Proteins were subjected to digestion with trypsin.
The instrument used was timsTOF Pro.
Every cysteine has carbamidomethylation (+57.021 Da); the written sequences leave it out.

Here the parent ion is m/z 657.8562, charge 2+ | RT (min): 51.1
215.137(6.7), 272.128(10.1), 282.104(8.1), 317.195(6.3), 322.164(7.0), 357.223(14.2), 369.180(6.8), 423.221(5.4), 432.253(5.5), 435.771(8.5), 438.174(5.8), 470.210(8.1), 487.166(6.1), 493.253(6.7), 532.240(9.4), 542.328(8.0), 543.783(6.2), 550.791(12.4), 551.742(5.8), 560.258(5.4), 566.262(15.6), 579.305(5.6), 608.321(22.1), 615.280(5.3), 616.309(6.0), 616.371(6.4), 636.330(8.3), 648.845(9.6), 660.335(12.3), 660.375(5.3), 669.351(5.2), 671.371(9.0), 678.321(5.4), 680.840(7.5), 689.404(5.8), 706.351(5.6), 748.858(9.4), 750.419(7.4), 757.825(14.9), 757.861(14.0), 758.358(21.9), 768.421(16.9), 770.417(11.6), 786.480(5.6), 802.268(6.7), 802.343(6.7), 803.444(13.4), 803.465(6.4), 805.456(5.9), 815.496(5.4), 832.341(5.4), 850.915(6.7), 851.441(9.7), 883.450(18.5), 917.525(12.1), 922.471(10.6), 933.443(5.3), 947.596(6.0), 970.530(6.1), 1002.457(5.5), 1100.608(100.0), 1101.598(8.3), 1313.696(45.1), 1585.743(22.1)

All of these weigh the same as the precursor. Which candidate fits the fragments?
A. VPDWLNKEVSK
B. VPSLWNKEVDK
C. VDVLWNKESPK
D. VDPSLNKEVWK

Option D, VDPSLNKEVWK.

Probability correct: 0.99
Assignments: y3 = 432.25 | y10²⁺ = 608.32 | p-H2O²⁺ = 648.85 | int(PSLNKE) = 669.35 | y5 = 689.40 | y6 = 803.44 | b8 = 883.45 | y9 = 1100.61